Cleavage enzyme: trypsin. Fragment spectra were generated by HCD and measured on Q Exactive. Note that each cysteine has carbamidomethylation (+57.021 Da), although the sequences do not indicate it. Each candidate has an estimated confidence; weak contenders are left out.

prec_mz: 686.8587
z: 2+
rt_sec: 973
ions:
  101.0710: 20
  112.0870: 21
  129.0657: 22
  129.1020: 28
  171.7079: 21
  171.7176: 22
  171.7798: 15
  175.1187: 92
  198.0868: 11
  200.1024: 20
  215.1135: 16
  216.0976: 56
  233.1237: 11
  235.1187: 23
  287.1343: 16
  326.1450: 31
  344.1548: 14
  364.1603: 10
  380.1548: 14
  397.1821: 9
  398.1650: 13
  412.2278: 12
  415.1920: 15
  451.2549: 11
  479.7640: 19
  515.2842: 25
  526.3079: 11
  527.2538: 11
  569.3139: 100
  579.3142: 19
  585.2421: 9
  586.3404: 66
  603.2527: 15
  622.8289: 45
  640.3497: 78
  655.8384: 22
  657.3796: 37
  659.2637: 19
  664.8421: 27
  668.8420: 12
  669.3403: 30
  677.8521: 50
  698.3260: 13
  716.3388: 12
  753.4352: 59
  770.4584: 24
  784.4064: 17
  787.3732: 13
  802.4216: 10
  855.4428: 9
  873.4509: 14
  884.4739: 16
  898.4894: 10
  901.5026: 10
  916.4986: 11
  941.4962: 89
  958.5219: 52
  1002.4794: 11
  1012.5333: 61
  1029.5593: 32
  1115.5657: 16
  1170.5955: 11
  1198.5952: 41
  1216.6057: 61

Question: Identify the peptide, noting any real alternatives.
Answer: GASQAGMLAPGTRR
Match confidence: 99%

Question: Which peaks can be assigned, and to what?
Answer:
175.1187 → y1
586.3404 → y5
657.3796 → y6
770.4584 → y7
901.5026 → y8
451.2549 → y8++
958.5219 → y9
479.7640 → y9++
1029.5593 → y10
515.2842 → y10++
579.3142 → y11++
622.8289 → y12++
129.0657 → b2
216.0976 → b3
344.1548 → b4
415.1920 → b5
603.2527 → b7
716.3388 → b8
787.3732 → b9
1198.5952 → b13
569.3139 → y5-NH3
640.3497 → y6-NH3
753.4352 → y7-NH3
884.4739 → y8-NH3
941.4962 → y9-NH3
1012.5333 → y10-NH3
198.0868 → b3-H2O
326.1450 → b4-H2O
397.1821 → b5-H2O
398.1650 → b5-NH3
585.2421 → b7-H2O
698.3260 → b8-H2O
101.0710 → a2
1170.5955 → a13
677.8521 → p-H2O++
200.1024 → int(QA)
287.1343 → int(ASQ)
412.2278 → int(PGTR)
112.0870 → immonium R-NH3

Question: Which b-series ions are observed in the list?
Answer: b2, b3, b4, b5, b7, b8, b9 and b13.

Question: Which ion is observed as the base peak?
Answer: m/z 569.3139 is assigned as y5-NH3, that is, the last 5 residues (PGTRR), charge 1+ after loss of ammonia.